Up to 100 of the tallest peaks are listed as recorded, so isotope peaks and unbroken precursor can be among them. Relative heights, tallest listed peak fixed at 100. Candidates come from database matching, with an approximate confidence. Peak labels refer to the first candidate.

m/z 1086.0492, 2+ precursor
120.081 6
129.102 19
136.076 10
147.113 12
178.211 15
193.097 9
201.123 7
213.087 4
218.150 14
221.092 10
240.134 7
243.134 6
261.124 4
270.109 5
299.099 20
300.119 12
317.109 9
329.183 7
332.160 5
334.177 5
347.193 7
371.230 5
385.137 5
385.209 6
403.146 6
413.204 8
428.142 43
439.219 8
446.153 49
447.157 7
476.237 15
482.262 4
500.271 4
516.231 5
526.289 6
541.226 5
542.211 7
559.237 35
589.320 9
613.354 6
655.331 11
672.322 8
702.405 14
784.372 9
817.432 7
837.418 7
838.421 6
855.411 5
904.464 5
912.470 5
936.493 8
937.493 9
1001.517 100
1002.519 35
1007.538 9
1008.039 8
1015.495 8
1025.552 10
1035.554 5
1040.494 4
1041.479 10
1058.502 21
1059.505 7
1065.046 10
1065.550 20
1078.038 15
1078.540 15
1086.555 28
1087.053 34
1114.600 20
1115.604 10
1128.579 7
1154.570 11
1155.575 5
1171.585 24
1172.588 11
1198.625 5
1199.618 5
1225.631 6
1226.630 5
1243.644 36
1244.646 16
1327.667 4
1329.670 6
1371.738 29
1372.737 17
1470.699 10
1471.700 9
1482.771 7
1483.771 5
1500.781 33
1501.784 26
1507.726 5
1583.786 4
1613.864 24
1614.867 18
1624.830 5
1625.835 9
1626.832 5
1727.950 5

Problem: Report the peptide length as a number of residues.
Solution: 19 residues long.

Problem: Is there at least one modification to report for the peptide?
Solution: Modified: yes (acetylation on the N-terminus).

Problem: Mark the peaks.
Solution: y1 147.113, y2 218.150, y3 347.193, y4 476.237, y5 589.320, y6 702.405, y7 817.432, y8 904.464, y9 1001.517, y10 1114.600, y11 1243.644, y12 1371.738, y13 1500.781, y14 1613.864, y18++ 1007.538, y1-H2O 129.102, y2-NH3 201.123, y3-H2O 329.183, y11-H2O 1225.631, y13-H2O 1482.771, internal-PSD 300.119, internal-IEK 371.230, internal-IPSD 413.204, internal-IEKE 500.271, internal-PSDLL 526.289, internal-PSDLLE 655.331, y9 isotope 1002.519, y18++ isotope 1008.039, y10 isotope 1115.604, y11-H2O isotope 1226.630, y11 isotope 1244.646, y12 isotope 1372.737, y13-H2O isotope 1483.771, y13 isotope 1501.784, y14 isotope 1614.867

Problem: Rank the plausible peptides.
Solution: [+42.0106]-DGTEIIEKEIPSDLLEEAK, near certain, 99%

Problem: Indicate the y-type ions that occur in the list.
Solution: y1, y2, y3, y4, y5, y6, y7, y8, y9, y10, y11, y12, y13, y14 and y18.

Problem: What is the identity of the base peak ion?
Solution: m/z 1001.517: y9, the last 9 residues (PSDLLEEAK), charge 1+.

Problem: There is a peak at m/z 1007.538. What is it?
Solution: The signal at m/z 1007.538 is annotated y18++: the last 18 residues (GTEIIEKEIPSDLLEEAK), charge 2+.